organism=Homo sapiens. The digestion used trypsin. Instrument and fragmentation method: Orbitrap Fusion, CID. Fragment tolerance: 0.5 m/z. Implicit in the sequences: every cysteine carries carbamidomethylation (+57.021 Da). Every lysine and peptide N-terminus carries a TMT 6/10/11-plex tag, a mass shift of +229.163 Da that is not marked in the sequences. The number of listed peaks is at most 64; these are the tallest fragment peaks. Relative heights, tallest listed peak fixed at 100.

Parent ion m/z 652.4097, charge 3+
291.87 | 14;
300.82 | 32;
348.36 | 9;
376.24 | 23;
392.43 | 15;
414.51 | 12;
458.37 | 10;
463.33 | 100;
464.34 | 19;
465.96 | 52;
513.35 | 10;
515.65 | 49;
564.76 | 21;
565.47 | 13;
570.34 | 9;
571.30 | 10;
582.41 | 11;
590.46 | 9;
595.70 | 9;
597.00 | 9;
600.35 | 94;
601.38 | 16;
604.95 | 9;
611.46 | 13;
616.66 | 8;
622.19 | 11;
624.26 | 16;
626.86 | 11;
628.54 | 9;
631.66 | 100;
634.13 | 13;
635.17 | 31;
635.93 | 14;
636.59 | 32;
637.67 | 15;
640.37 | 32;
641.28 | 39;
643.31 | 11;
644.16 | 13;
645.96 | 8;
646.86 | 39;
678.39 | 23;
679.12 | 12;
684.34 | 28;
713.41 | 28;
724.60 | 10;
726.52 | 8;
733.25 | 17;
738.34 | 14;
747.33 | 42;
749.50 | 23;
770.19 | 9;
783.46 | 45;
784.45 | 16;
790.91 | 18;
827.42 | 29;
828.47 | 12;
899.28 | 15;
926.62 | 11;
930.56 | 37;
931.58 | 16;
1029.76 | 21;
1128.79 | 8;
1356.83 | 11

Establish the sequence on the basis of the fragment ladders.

From precursor m/z 652.4097 and charge 3+, the neutral mass comes to 1954.207 Da.

y series, read from the C-terminus, starting from water plus a proton (19.018):
y1 376.24: +357.22 = K(+229.16)
y2 463.33: +87.09 = S
y3 600.35: +137.02 = H
y4 713.41: +113.06 = L/I
y5 827.42: +114.01 = N
y6 926.62: +99.20 = V
From: last y ion; to: whole peptide (MH+); difference: 1028.59 = a gap of unknown composition

The b ladder begins at 1.007 (a proton) and is read from the N-terminus:
b2 458.37: +457.36 = possibly D + L/I, or E + V, or M + P, or N + N, after taking off the terminal +229.16 (order not shown)
b3 571.30: +112.93 = L/I
b4 684.34: +113.04 = L/I
b5 783.46: +99.12 = V
b6 930.56: +147.10 = F
b7 1029.76: +99.20 = V
b8 1128.79: +99.03 = V

Sequence with mass gaps: [457.36]LLVFVVNLHSK. L = Leu or Ile.

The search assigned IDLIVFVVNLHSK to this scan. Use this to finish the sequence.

(+229.16)-ID weighs 457.274, for the gap of 457.36.
Whole peptide: calculated 1954.202 Da, measured 1954.207.

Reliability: 99%
Interpreted peaks: 376.24 (y1 +K), 463.33 (y2 +S), 600.35 (y3 +H), 300.82 (y3++), 713.41 (y4 +L), 827.42 (y5 +N), 926.62 (y6 +V), 513.35 (y7++ +V), 636.59 (y9++ +VF), 749.50 (y11++ +LI), 458.37 (b2 +ID), 571.30 (b3 +L), 684.34 (b4 +I), 783.46 (b5 +V), 930.56 (b6 +F), 465.96 (b6++), 1029.76 (b7 +V), 515.65 (b7++), 1128.79 (b8 +V), 564.76 (b8++), 622.19 (b9++ +N), 678.39 (b10++ +L), 747.33 (b11++ +H), 790.91 (b12++ +S), 464.34 (y2 iso1), 601.38 (y3 iso1), 784.45 (b5 iso1), 828.47 (y5 iso1), 931.58 (b6 iso1)